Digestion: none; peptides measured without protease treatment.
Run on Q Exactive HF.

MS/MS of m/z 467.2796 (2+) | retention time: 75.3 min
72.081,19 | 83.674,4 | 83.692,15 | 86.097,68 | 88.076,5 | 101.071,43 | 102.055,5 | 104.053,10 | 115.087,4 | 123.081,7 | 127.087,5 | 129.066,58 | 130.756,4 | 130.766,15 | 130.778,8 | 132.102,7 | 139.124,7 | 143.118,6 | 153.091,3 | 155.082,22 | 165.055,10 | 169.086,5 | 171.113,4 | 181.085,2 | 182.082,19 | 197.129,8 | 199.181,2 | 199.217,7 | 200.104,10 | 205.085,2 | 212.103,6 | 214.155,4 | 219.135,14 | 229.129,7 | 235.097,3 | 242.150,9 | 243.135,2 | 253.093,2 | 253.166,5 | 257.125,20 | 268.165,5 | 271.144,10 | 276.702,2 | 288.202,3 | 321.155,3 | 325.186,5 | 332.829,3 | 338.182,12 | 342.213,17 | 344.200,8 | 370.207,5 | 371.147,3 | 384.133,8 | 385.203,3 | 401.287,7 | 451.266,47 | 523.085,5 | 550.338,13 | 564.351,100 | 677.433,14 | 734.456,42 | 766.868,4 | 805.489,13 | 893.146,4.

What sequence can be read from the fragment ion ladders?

With a charge of 2+, the precursor at m/z 467.2796 amounts to 932.545 Da as a neutral molecule.

y ladder (C-terminus first), start = water + proton (19.018):
y1 182.082: +163.064 = Y
y2 338.182: +156.100 = R
y3 451.266: +113.084 = L/I
y4 564.351: +113.085 = L/I
y5 677.433: +113.082 = L/I
y6 734.456: +57.023 = G
y7 805.489: +71.033 = A
Interval from the last y ion to the full peptide (MH+): 128.06 = a mass that would fit Q, or A + G

The b series is read from the N-terminus and starts from a proton (1.007):
b(n) 129.066: +128.059 = a mass that would fit Q, or A + G
b(n) 200.104: +71.038 = A
b(n) 257.125: +57.021 = G
b(n) 370.207: +113.082 = L/I

Together the steps give [128.059 Da]AGLLLRY, with each open stretch written as its mass. L = Leu or Ile.

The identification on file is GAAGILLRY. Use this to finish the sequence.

Gap 128.059 -> GA (128.059)
The peptide's calculated mass is 932.544 Da.

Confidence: firm
Labelled peaks:
imm(L/I): 86.097
a2+: 101.071
b2+: 129.066
internal GI-CO: 143.118
internal GI: 171.113
y1+: 182.082
b3+: 200.104
a4+: 229.129
internal AGI: 242.150
b4+: 257.125
y2-NH3+: 321.155
y2+: 338.182
a5+: 342.213
b5+: 370.207
y3+: 451.266
y4+: 564.351
y5+: 677.433
y6+: 734.456
y7+: 805.489